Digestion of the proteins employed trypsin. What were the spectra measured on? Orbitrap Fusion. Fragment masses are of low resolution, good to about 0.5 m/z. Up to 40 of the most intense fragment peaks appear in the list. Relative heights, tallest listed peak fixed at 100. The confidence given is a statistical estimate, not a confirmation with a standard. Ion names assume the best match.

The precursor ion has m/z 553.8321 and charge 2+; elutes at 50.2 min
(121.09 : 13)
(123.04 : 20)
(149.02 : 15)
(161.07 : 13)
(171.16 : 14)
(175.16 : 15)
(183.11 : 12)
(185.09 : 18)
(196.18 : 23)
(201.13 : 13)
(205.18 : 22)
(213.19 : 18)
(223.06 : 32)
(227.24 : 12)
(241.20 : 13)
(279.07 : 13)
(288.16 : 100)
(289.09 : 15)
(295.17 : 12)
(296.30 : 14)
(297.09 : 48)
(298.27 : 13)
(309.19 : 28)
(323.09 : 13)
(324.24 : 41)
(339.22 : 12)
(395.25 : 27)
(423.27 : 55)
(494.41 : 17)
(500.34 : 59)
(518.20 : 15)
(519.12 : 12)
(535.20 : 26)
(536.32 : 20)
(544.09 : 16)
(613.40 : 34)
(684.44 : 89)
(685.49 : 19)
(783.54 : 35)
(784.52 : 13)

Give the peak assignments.
175.16	y1
288.16	y2
500.34	y4
613.40	y5
684.44	y6
783.54	y7
324.24	b3
423.27	b4
494.41	b5
183.11	a2
296.30	a3
395.25	a4
685.49	y6 13C
784.52	y7 13C

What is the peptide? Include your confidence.
#1 [Gln->pyro-Glu]-QVIVALPDIR 99%

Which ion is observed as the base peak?
Ion: y2. m/z: 288.16. Corresponds to the last 2 residues (IR), charge 1+.

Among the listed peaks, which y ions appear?
y1, y2, y4, y5, y6 and y7.

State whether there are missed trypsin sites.
Missed sites: 0.

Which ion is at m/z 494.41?
The identity of the m/z 494.41 peak is b5: the first 5 residues (QVIVA), charge 1+.